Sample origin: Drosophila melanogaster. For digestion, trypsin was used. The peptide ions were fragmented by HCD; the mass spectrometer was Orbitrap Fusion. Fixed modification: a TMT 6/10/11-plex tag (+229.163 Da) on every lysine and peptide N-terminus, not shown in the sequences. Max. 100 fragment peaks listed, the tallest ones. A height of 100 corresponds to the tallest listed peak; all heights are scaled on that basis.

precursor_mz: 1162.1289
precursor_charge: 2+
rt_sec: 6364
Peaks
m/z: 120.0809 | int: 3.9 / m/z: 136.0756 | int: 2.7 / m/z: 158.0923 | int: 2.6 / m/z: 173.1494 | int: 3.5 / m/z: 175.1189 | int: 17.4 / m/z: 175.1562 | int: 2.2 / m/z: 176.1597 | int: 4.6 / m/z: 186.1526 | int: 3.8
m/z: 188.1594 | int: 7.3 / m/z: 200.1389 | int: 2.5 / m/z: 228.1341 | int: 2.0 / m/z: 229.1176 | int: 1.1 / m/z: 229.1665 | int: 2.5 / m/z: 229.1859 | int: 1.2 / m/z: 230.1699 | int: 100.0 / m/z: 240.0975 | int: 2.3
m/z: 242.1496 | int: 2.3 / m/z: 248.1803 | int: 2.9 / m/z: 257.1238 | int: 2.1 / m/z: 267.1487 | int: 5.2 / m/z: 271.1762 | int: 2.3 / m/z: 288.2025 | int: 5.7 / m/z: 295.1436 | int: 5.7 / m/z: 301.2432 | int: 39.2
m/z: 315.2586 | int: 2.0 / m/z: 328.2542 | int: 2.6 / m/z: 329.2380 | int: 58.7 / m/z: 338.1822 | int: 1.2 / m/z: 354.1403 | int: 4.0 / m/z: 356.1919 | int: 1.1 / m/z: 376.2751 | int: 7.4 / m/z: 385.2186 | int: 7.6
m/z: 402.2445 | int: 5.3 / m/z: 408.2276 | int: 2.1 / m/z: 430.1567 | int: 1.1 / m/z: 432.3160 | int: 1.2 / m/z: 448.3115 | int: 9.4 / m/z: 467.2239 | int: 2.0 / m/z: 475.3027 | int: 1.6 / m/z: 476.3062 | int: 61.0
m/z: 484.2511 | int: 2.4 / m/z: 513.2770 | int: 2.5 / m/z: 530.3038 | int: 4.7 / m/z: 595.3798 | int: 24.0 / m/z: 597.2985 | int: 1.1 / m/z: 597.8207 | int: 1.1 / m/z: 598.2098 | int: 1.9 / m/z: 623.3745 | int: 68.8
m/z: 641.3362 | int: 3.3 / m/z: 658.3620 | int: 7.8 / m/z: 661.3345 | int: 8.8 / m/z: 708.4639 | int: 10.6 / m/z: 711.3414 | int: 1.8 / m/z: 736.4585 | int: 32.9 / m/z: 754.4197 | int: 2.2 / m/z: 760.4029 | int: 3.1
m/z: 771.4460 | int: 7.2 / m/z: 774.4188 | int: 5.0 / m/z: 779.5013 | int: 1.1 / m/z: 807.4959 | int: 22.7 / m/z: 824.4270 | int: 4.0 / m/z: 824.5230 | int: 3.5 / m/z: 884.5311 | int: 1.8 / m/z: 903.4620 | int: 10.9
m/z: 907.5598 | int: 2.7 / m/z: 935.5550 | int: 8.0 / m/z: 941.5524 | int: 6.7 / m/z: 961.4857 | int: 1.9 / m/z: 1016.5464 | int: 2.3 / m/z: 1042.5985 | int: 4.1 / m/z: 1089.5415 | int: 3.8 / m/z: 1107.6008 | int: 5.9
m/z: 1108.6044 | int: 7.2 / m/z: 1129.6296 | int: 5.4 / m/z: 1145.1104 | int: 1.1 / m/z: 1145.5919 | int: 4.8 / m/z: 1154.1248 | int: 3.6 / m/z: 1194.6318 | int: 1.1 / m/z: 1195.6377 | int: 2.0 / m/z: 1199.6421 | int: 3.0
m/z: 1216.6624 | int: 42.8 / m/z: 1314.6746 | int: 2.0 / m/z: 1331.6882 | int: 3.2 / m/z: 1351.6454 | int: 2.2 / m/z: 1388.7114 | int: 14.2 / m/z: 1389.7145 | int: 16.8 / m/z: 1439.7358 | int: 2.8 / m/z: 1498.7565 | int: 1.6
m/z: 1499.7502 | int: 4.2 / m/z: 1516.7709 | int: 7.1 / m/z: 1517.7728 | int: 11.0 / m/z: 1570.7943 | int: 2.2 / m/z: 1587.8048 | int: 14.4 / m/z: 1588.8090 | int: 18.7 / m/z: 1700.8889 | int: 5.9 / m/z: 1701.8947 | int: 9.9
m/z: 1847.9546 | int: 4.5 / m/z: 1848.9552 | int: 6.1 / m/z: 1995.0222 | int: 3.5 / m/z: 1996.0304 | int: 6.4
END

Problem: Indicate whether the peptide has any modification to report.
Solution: Nope.

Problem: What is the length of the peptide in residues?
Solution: 19 residues.

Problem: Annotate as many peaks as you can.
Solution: [(120.0809, "imm F"), (158.0923, "y1-NH3"), (175.1189, "y1"), (200.1389, "int NI-CO"), (228.1341, "int NI"), (230.1699, "cleaved tag"), (242.1496, "int IQ"), (257.1238, "int QQ"), (267.1487, "int FF-CO"), (271.1762, "y2-NH3"), (288.2025, "y2"), (295.1436, "int FF"), (301.2432, "a1"), (329.2380, "b1"), (356.1919, "int QNI"), (385.2186, "y3-NH3"), (402.2445, "y3"), (408.2276, "int FFI"), (448.3115, "a2"), (476.3062, "b2"), (484.2511, "int IQQN"), (513.2770, "y4-NH3"), (530.3038, "y4"), (595.3798, "a3"), (623.3745, "b3"), (641.3362, "y5-NH3"), (658.3620, "y5"), (708.4639, "a4"), (736.4585, "b4"), (754.4197, "y6-NH3"), (771.4460, "y6"), (779.5013, "a5"), (807.4959, "b5"), (884.5311, "y7"), (907.5598, "a6"), (935.5550, "b6"), (941.5524, "y8"), (1042.5985, "y9"), (1107.6008, "b8"), (1108.6044, "b8 M+1"), (1129.6296, "y10"), (1194.6318, "b9"), (1199.6421, "y11-NH3"), (1216.6624, "y11"), (1314.6746, "y12-NH3"), (1331.6882, "y12"), (1388.7114, "y13"), (1389.7145, "y13 M+1"), (1439.7358, "b12"), (1498.7565, "y14-H2O"), (1499.7502, "y14-NH3"), (1516.7709, "y14"), (1517.7728, "y14 M+1"), (1587.8048, "y15"), (1588.8090, "y15 M+1"), (1700.8889, "y16"), (1701.8947, "y16 M+1"), (1847.9546, "y17"), (1848.9552, "y17 M+1"), (1995.0222, "y18"), (1996.0304, "y18 M+1")]

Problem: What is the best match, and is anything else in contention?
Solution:
1) VFFIAQGDSSTGIIQQNIR 0.99

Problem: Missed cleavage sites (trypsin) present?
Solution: None were missed.

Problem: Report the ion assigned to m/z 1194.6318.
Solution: What appears at m/z 1194.6318 is b9, namely the first 9 residues (VFFIAQGDS), charge 1+.